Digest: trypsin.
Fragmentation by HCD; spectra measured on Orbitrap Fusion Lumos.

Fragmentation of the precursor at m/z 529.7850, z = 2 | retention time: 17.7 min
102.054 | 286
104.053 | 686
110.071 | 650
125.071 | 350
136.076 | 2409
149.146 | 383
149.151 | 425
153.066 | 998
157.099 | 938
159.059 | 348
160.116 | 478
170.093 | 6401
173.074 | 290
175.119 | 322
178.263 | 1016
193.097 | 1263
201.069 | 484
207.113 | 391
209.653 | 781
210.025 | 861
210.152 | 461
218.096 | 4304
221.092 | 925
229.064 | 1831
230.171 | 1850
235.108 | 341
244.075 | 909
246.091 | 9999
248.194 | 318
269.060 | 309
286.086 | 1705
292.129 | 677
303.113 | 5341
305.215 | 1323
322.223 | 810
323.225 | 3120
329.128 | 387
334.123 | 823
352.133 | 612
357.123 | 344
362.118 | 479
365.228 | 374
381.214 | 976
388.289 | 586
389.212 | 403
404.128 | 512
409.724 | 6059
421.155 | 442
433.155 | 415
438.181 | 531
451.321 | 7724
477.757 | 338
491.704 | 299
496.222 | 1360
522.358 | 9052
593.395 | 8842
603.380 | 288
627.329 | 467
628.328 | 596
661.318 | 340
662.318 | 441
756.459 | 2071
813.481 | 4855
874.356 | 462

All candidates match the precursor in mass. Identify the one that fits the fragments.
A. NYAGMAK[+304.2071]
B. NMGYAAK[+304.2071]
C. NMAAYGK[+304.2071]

Option B, NMGYAAK[+304.2071].

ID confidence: very high
Fragment annotation:
104.053 → M immonium
136.076 → Y immonium
193.097 → GY-28 internal
207.113 → YA-28 internal
218.096 → a2
221.092 → GY internal
229.064 → b2-17
235.108 → YA internal
246.091 → b2
286.086 → b3-17
292.129 → GYA internal
303.113 → b3
305.215 → tag ion
352.133 → MGY internal
451.321 → y1
522.358 → y2
593.395 → y3
756.459 → y4
813.481 → y5